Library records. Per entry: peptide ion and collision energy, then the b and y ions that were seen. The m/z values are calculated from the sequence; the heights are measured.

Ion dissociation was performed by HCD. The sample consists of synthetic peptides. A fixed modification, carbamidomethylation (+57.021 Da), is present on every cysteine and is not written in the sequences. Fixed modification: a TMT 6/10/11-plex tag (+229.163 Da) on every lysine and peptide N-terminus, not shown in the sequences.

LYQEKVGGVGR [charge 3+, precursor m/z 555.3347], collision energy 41
	175.119, 100 y1
	661.375, 80 y10(2+)
	667.398, 70 b8(2+)
	343.254, 68 b1
	560.842, 62 b5(2+)
	745.443, 51 b10(2+)
	445.252, 45 y5
	506.318, 42 b2
	451.293, 40 y7(2+)
	634.376, 28 b3
	544.320, 26 y6
	763.419, 26 b4
	638.887, 21 b7(2+)
	579.843, 20 y9(2+)
	515.814, 15 y8(2+)
	610.376, 15 b6(2+)
	716.932, 14 b9(2+)
	232.140, 12 y2
	388.230, 12 y4
	1030.621, 9 y8
	901.578, 8 y7
	331.209, 7 y3
	1158.679, 7 y9
	1321.743, 7 y10

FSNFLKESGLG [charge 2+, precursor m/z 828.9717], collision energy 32
	791.456, 100 b10(2+)
	662.887, 91 b7(2+)
	734.914, 79 b9(2+)
	706.403, 59 b8(2+)
	377.239, 58 b1
	598.366, 55 b6(2+)
	819.477, 36 y6
	838.466, 32 b5
	725.382, 29 b4
	578.314, 25 b3
	1280.705, 24 y10
	464.271, 21 b2
	932.561, 19 y7
	1079.630, 14 y8

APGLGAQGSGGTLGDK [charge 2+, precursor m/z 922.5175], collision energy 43
	301.207, 100 b1
	376.276, 99 y1
	548.324, 30 y3
	455.282, 21 b3
	625.387, 12 b5
	661.408, 12 y4
	568.366, 11 b4
	1020.552, 11 y9
	491.303, 10 y2
	876.499, 7 y7
	398.260, 6 b2
	696.424, 6 b6
	762.456, 5 y5
	819.477, 5 y6
	963.531, 5 y8
	824.483, 4 b7
	1276.669, 3 y12
	772.418, 2 y15(2+)
	968.536, 2 b9
	1148.611, 2 y10
	881.504, 1 b8
	1183.627, 1 b12
	1219.648, 1 y11
	1543.828, 1 y15